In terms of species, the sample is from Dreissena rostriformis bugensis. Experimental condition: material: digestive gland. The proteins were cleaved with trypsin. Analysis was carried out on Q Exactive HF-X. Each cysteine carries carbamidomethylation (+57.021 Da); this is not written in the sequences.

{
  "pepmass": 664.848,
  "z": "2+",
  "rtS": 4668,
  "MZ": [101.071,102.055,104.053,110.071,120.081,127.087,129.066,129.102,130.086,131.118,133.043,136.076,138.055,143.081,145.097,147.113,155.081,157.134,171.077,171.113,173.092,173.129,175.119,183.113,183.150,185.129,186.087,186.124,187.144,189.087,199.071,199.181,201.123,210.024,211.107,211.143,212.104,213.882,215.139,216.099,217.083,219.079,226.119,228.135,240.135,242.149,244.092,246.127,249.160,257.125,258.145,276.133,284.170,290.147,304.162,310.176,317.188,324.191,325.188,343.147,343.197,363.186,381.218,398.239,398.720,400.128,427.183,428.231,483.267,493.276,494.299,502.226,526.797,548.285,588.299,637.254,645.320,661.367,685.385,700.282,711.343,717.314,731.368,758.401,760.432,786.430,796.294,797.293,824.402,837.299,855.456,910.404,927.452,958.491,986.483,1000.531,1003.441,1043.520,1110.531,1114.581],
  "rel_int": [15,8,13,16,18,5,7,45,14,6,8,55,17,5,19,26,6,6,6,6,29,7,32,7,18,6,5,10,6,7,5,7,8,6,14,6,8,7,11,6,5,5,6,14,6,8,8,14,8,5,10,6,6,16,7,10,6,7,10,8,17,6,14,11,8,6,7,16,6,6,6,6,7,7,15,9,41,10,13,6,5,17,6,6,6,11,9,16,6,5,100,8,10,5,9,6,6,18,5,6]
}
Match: TALGMPIGPQSEK (confident)
PTMs: none
Formula: C57H97N15O19S
Theoretical neutral mass: 1327.6806 Da
Bonds covered: 9 of 12
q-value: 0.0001
Source protein: SAP domain-containing protein (DPMN_095967, A0A9D4L8W3)
Position in protein: 876-888
Precursor neutral mass: 1327.681 Da
Residues whose order the peaks leave open: T1-A2, P9-Q10, S11-E12
What each peak is: 101.071 [imm Q], 102.055 [imm E], 104.053 [imm M], 129.102 [y1-H2O], 130.086 [y1-NH3], 145.097 [a2], 147.113 [y1], 155.081 [b2-H2O], 173.092 [b2], 242.149 [int. ALG], 258.145 [y2-H2O], 325.188 [b4-H2O], 343.197 [b4], 363.186 [y3], 428.231 [y8++], 493.276 [int. PIGPQ], 588.299 [y5], 645.320 [y6], 758.401 [y7], 855.456 [y8], 1043.520 [y10]